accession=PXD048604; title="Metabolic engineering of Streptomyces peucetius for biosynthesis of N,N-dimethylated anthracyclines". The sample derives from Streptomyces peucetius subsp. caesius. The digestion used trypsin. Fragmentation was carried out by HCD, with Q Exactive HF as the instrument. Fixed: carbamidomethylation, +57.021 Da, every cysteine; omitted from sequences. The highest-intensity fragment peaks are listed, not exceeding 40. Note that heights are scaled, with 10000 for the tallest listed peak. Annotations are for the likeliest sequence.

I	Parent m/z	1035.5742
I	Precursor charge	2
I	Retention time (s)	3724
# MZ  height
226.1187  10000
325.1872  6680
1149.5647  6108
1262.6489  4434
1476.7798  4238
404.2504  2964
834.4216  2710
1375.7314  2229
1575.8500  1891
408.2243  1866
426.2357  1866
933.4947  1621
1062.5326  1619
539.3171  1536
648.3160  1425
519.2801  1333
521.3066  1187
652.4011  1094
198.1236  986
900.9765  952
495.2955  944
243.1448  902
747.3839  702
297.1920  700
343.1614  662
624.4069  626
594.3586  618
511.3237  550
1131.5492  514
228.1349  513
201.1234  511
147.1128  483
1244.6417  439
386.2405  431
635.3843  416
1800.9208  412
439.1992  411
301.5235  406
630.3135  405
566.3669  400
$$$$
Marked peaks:
147.1128: y1
198.1236: internal-PQ-CO
201.1234: internal-VT
226.1187: internal-PQ
228.1349: internal-QV
325.1872: internal-VPQ
386.2405: y4-H2O
404.2504: y4
426.2357: internal-PQVT
495.2955: b5
519.2801: y5
539.3171: internal-PQVTL
566.3669: a6
594.3586: b6
630.3135: y6-H2O
648.3160: y6
652.4011: internal-PQVTLL
747.3839: y7
834.4216: y8
900.9765: y17^2
933.4947: y9
1062.5326: y10
1131.5492: y11-H2O
1149.5647: y11
1244.6417: y12-H2O
1262.6489: y12
1375.7314: y13
1476.7798: y14
1575.8500: y15
Peptide candidates:
1) LGVPQVTLLSEVSVEDGTVK 0.99
Mods: none; Chemical formula: C91H156N22O32; Monoisotopic mass: 2069.1256 Da; Explained intensity: 88%; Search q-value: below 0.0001